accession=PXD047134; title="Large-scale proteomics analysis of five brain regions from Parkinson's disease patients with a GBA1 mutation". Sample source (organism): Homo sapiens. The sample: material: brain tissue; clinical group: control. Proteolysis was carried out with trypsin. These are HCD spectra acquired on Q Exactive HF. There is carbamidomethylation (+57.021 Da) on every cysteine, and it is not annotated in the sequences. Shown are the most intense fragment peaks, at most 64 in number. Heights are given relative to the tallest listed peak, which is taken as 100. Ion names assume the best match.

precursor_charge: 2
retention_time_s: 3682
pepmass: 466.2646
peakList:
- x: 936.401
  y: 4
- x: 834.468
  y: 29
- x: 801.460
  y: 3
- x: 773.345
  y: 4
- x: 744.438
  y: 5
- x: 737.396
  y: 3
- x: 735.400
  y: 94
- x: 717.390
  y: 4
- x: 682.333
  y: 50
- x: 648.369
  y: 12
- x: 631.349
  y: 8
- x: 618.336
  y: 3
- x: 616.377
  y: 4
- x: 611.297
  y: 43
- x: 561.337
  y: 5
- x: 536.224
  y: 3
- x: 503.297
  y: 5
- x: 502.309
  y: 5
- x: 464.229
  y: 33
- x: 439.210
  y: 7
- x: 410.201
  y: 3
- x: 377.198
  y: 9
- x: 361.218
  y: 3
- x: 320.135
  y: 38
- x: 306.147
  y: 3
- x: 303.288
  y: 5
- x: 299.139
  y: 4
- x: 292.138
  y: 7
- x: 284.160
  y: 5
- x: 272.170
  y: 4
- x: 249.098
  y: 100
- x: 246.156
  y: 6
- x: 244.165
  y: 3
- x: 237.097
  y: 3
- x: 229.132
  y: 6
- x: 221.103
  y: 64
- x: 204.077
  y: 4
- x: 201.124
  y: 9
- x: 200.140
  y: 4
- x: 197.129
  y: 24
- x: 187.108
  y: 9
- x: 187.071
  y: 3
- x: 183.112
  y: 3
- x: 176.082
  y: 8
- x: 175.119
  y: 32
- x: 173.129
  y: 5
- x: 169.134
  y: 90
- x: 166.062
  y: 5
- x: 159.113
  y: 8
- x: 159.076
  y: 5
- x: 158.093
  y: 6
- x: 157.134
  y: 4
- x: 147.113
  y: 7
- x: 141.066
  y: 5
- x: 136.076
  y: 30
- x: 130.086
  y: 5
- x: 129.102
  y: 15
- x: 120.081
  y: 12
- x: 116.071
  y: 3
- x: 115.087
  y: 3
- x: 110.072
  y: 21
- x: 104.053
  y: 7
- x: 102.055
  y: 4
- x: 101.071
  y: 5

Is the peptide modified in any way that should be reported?
The answer is no.

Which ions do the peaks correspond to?
y1 at 175.12; y3 at 361.22; y5 at 561.34; y6 at 648.37; y7 at 735.40; y8 at 834.47; b2 at 197.13; b3 at 284.16; y1-NH3 at 158.09; y7-H2O at 717.39; a2 at 169.13

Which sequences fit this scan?
PVSSSLSVR
Assignment confidence: 99%
Next best: none in contention